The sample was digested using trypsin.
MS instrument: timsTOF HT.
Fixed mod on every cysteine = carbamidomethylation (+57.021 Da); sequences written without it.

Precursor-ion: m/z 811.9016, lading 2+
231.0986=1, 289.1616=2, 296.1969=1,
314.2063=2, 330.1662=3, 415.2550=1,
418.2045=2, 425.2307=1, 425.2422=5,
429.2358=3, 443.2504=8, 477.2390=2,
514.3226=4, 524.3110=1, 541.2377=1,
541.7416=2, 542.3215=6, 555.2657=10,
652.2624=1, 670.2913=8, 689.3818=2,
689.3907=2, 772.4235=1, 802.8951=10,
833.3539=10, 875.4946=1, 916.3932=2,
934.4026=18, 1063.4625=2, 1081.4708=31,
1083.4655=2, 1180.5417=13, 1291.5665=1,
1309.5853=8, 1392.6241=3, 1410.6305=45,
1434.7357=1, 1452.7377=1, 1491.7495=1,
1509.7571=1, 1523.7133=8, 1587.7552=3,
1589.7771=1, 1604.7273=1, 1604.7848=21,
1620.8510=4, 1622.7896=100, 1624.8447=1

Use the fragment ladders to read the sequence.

For precursor m/z 811.9016 and charge 2+: neutral mass 1621.789 Da.

y series (read from the C-terminus; start 19.018, water plus a proton):
y2 289.1616: +270.1438 = maybe N + R; order not shown
y3 418.2045: +129.0429 = E
y4 555.2657: +137.0612 = H
y5 670.2913: +115.0256 = D
y6 833.3539: +163.0626 = Y
y7 934.4026: +101.0487 = T
y8 1081.4708: +147.0682 = F
y9 1180.5417: +99.0709 = V
y10 1309.5853: +129.0436 = E
y11 1410.6305: +101.0452 = T
y12 1523.7133: +113.0828 = L/I
Intact peptide (MH+) less the final y ion: 99.08 = V

b series (read from the N-terminus; start 1.007, a proton):
b? 314.2063: +313.1990 = an unresolved gap
b? 443.2504: +129.0441 = E
b? 542.3215: +99.0711 = V
b? 689.3907: +147.0692 = F

Together the steps give VLTEVFTYDHE(270.1438 Da), with each open stretch written as its mass. I and L are not distinguished.

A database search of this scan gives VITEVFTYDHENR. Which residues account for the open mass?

Gap 270.1438 -> NR (270.144)
Whole peptide: calculated 1621.774 Da, measured 1621.789.

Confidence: 0.99
Assigned peaks:
m/z 1622.7896: precursor
m/z 1410.6305: y11
m/z 1081.4708: y8
m/z 934.4026: y7
m/z 1180.5417: y9
m/z 833.3539: y6
m/z 555.2657: y4
m/z 802.8951: precursor-H2O 2+
m/z 443.2504: b4
m/z 1309.5853: y10
m/z 670.2913: y5
m/z 1523.7133: y12
m/z 542.3215: b5
m/z 425.2422: b4-H2O
m/z 514.3226: a5
m/z 330.1662: TEV internal
m/z 1392.6241: y11-H2O
m/z 418.2045: y3
m/z 1063.4625: y8-H2O
m/z 289.1616: y2
m/z 916.3932: y7-H2O
m/z 314.2063: b3
m/z 689.3907: b6
m/z 541.7416: y8 2+ isotope
m/z 541.2377: y8 2+
m/z 524.3110: b5-H2O
m/z 772.4235: b7-H2O
m/z 415.2550: a4
m/z 296.1969: b3-H2O
m/z 231.0986: TE internal
m/z 1291.5665: y10-H2O